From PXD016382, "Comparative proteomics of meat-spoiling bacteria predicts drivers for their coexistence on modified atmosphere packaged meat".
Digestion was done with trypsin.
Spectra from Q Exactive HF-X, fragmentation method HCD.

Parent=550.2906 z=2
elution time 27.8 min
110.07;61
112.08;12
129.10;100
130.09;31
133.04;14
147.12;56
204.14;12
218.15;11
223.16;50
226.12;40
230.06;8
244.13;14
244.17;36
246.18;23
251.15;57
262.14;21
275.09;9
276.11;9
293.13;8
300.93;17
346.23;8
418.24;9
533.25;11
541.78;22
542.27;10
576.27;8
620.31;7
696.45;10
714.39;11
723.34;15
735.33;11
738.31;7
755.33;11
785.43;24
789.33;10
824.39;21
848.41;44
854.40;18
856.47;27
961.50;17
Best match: C[+57.0215]NEHTLVVK [99%]
Mods: carbamidomethylation on C1
Theoretical neutral mass: 1098.5492 Da
Bonds covered: 5 of 8
Source protein: DNA topoisomerase 1 (topA, A0A1D2KVS2)
Organism: Brochothrix thermosphacta
Observed mass: 1098.567 Da
Ion assignments:
110.07  immonium H
129.10  y1-H2O
130.09  y1-NH3
133.04  a1
147.12  y1
246.18  y2
275.09  b2
541.78  precursor-NH3 2+
696.45  y6
755.33  b6
854.40  b7
Another precursor seems to contribute: AGM[+15.9949]TFEQDGK (2+), giving y2 204.14, b3 276.11, y5 576.27, y6 723.34, y7 824.39